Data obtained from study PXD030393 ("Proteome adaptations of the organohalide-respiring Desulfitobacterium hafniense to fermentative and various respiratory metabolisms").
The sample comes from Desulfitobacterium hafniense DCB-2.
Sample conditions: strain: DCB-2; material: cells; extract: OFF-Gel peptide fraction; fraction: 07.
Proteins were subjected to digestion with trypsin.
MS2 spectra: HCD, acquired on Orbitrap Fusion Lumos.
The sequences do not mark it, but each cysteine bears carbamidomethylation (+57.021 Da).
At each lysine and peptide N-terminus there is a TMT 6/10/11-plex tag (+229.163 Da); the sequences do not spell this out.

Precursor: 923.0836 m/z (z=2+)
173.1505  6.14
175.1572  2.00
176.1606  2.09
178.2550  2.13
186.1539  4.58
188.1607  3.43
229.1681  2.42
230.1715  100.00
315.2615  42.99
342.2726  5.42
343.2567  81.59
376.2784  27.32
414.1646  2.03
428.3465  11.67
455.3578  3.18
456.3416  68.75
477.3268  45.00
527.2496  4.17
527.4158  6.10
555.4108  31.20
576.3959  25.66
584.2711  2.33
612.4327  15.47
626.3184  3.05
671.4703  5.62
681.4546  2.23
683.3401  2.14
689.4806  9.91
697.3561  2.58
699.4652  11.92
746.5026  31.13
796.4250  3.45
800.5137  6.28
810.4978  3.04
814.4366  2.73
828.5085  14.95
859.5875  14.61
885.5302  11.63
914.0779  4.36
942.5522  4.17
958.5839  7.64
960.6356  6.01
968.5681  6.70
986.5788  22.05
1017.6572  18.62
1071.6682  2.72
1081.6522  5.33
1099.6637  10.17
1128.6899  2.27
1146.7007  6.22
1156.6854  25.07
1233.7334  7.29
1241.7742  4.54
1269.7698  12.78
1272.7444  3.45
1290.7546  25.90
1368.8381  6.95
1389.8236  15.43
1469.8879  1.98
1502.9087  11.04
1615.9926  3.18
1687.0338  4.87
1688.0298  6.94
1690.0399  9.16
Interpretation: IIVGSEGTLGLVTK - confident
Mods: only the fixed ones
Precursor mass error: +7.5 ppm
Matched intensity: 90%
Bond coverage: 13 of 13
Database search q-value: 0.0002
Source protein: D-lactate dehydrogenase (Cytochrome) (Dhaf_4382, B8FVI5)
Location: 194-207
Species: Desulfitobacterium hafniense
Measured neutral mass: 1844.153 Da
Annotated peaks:
y1: 376.2784
y2: 477.3268
y3: 576.3959
y4: 689.4806
y5: 746.5026
y6: 859.5875
y7: 960.6356
y8: 1017.6572
y9: 1146.7007
y10: 1233.7334
y11: 1290.7546
y12: 1389.8236
y13: 1502.9087
b1: 343.2567
b2: 456.3416
b3: 555.4108
b4: 612.4327
b5: 699.4652
b6: 828.5085
b7: 885.5302
b8: 986.5788
b9: 1099.6637
b10: 1156.6854
b11: 1269.7698
b12: 1368.8381
b13: 1469.8879
y4-18: 671.4703
y9-18: 1128.6899
y11-18: 1272.7444
b5-18: 681.4546
b6-18: 810.4978
b8-18: 968.5681
b9-18: 1081.6522
a1: 315.2615
a2: 428.3465
a3: 527.4158
a6: 800.5137
a8: 958.5839
a9: 1071.6682
a11: 1241.7742
prec-18^2: 914.0779
tag ion: 230.1715